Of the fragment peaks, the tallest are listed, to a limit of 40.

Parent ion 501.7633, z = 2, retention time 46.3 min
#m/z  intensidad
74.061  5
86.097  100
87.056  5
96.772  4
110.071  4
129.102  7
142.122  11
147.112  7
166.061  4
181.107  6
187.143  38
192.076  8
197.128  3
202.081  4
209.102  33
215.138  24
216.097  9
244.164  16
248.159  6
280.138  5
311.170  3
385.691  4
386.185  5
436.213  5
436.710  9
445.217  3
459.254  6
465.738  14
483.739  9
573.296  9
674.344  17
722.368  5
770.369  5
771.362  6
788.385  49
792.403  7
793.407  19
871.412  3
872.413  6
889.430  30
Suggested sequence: ITNTNSQPK (confidence 99%)
Formula: C41H71N13O16 | Bond coverage: 7 of 8 | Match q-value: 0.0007 | Residues the ladder does not order: S6-Q7
Identified fragments:
* 74.061 = imm. T
* 86.097 = imm. L/I
* 87.056 = imm. N
* 129.102 = y1-H2O
* 147.112 = y1
* 187.143 = a2
* 197.128 = b2-H2O
* 202.081 = int(NS)
* 215.138 = b2
* 216.097 = int(TN)
* 244.164 = y2
* 311.170 = b3-H2O
* 385.691 = y7-H2O 2+
* 386.185 = y7-NH3 2+
* 436.213 = y8-H2O 2+
* 436.710 = y8-NH3 2+
* 445.217 = y8 2+
* 459.254 = y4
* 573.296 = y5
* 674.344 = y6
* 770.369 = y7-H2O
* 771.362 = y7-NH3
* 788.385 = y7
* 872.413 = y8-NH3
* 889.430 = y8

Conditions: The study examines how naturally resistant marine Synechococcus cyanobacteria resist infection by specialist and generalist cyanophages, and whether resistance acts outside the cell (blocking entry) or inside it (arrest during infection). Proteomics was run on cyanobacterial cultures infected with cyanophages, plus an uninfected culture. Digestion: trypsin. Spectra from Q Exactive, fragmentation method HCD.